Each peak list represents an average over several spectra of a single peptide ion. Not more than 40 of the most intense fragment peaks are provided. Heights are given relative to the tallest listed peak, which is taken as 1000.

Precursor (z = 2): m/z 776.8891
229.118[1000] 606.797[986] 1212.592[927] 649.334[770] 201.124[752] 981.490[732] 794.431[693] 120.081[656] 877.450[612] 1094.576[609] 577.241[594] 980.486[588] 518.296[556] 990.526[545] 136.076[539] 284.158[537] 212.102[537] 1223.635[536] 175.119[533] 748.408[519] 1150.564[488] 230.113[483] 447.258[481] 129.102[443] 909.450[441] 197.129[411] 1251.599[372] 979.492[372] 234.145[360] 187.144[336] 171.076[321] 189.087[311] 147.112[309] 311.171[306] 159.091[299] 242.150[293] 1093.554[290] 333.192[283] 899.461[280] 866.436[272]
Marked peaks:
mz,ion
147.11,y1 +K
234.15,y2 +S
447.26,y5 +GGV
518.30,y6 +A
649.33,y7 +M
748.41,y8 +V
877.45,y9 +E
990.53,y10 +L
1150.56,y11 +C(+57.02)
1251.60,y12 +T
189.09,b2 +ST
129.10,y1-H2O
171.08,b2-H2O
284.16,b3-H2O
Peptide call: STLTC(+57.02)LEVMAGGVSK
Confidence: confident, 99%
Modified residues: carbamidomethylation on C5
Chemical formula: C64H113N17O23S2
Bonds covered: 11 of 14
From protein: Pyridoxal phosphate phosphatase YigL (yigL, P27848)
Position in protein: 177-191
Residues whose order the peaks leave open: S1-T2, G11-V13

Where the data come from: Sample organism: Escherichia coli. Fragmentation type: HCD.